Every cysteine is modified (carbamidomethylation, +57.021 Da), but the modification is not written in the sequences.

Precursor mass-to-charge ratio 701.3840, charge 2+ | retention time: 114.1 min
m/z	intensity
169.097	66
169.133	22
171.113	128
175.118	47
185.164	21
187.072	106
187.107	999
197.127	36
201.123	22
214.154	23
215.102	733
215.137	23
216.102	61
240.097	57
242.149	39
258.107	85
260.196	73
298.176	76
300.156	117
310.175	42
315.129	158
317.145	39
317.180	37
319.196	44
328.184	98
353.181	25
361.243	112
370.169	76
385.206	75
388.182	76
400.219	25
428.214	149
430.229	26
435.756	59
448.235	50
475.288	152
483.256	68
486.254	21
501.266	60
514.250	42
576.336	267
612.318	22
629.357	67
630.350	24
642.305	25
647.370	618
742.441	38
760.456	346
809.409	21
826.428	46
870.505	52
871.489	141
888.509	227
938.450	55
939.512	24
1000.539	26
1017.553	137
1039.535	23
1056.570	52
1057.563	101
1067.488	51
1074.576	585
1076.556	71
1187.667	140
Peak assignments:
260.196 y2
361.243 y3
475.288 y4
576.336 y5
647.370 y6
760.456 y7
888.509 y8
1017.553 y9
1074.576 y10
1187.667 y11
215.102 b2
328.184 b3
385.206 b4
514.250 b5
642.305 b6
826.428 b8
629.357 y6-H2O
630.350 y6-NH3
742.441 y7-H2O
870.505 y8-H2O
871.489 y8-NH3
435.756 y8-H2O++
1000.539 y9-NH3
1056.570 y10-H2O
310.175 b3-H2O
809.409 b8-NH3
187.107 a2
486.254 a5
171.113 LG internal
187.072 GE internal
197.127 TL-H2O internal
214.154 QI-CO internal
215.137 TL internal
240.097 EQ-H2O internal
242.149 QI internal
258.107 EQ internal
300.156 LGE internal
315.129 GEQ internal
317.145 TNT internal
388.182 ATNT internal
400.219 IATN internal
428.214 LGEQ internal
430.229 TNTL internal
Hits:
* DVLGEQIATNTLK: 0.99
Calculated monoisotopic mass: 1400.7511 Da
Backbone bonds with an ion: 10 of 12

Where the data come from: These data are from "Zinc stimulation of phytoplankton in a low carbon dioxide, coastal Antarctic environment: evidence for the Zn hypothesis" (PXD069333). Peptides were generated by digestion with trypsin. Note that the instrument was Orbitrap Fusion.